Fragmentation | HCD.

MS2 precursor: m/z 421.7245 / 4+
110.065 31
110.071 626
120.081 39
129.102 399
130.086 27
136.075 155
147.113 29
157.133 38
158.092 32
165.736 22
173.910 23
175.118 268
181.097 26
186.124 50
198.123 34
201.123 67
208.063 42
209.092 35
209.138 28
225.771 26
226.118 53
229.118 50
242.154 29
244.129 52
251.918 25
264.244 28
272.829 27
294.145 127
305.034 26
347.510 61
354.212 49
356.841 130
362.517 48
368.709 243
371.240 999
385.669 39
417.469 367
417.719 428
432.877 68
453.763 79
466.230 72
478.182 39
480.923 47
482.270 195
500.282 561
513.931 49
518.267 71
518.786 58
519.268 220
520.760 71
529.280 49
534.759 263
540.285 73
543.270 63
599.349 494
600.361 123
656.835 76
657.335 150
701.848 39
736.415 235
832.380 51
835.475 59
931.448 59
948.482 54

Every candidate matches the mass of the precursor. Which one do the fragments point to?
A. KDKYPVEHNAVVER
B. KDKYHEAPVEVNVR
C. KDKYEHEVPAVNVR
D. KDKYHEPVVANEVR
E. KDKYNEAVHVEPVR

E (KDKYNEAVHVEPVR). Matched b and y fragment ions: 5 for A, 5 for B, 5 for C, 5 for D and 17 for E.

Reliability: 0.99
Peak annotations: H immonium (110.071); Y immonium (136.075); y1-17 (158.092); y1 (175.118); y3(2+) (186.124); int(VE-28) (201.123); b2-18 (226.118); int(VE) (229.118); b2 (244.129); b3-18 (354.212); b9(3+) (362.517); y6(2+) (368.709); y3 (371.240); prec-17(4+) (417.469); prec-17(4+) isotope (417.719); y8(2+) (453.763); b8-17(2+) (466.230); y12(3+) (480.923); y4-18 (482.270); y4 (500.282); b4-17 (518.267); y13(3+) (519.268); b9-17(2+) (534.759); b9(2+) (543.270); y5 (599.349); y11(2+) (656.835); b11(2+) (657.335); y6 (736.415); b7-17 (832.380); y7 (835.475); b8-17 (931.448); b8 (948.482)